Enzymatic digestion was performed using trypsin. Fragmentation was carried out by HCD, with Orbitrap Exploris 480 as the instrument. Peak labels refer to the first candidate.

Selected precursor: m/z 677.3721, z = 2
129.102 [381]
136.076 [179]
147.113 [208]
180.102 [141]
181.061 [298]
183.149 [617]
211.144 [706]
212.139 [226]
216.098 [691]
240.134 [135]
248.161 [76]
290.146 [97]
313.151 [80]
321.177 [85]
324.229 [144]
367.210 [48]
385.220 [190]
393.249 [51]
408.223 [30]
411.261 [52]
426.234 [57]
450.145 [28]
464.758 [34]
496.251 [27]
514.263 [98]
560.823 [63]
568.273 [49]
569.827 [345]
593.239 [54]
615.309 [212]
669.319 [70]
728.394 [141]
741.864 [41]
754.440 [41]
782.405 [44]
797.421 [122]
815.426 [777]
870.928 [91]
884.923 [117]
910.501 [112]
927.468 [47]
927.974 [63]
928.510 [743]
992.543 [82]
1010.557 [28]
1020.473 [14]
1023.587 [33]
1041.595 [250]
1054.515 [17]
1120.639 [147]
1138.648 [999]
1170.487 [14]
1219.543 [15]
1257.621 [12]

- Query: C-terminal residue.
  Residue: lysine (K).

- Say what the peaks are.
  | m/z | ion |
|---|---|
| 129.102 | y1-H2O |
| 147.113 | y1 |
| 183.149 | int PL-CO |
| 211.144 | int PL |
| 216.098 | b2 |
| 248.161 | y2 |
| 313.151 | b3 |
| 324.229 | int PLI |
| 367.210 | y3-H2O |
| 385.220 | y3 |
| 411.261 | int PLIS |
| 426.234 | b4 |
| 464.758 | y8++ |
| 496.251 | y4-H2O |
| 514.263 | y4 |
| 560.823 | y10-H2O++ |
| 569.827 | y10++ |
| 615.309 | y5 |
| 728.394 | y6 |
| 797.421 | y7-H2O |
| 815.426 | y7 |
| 910.501 | y8-H2O |
| 928.510 | y8 |
| 1023.587 | y9-H2O |
| 1041.595 | y9 |
| 1120.639 | y10-H2O |
| 1138.648 | y10 |

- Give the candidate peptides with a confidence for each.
  SQPLISLTEHTK
How sure: 99%

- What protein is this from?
  WD repeat-containing protein 76 (WDR76, Q9H967), residues 485 to 496.

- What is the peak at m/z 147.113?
  m/z 147.113 is due to y1, that is, the last residue (K), charge 1+.

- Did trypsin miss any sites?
  No site was missed.

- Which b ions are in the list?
  b2, b3 and b4.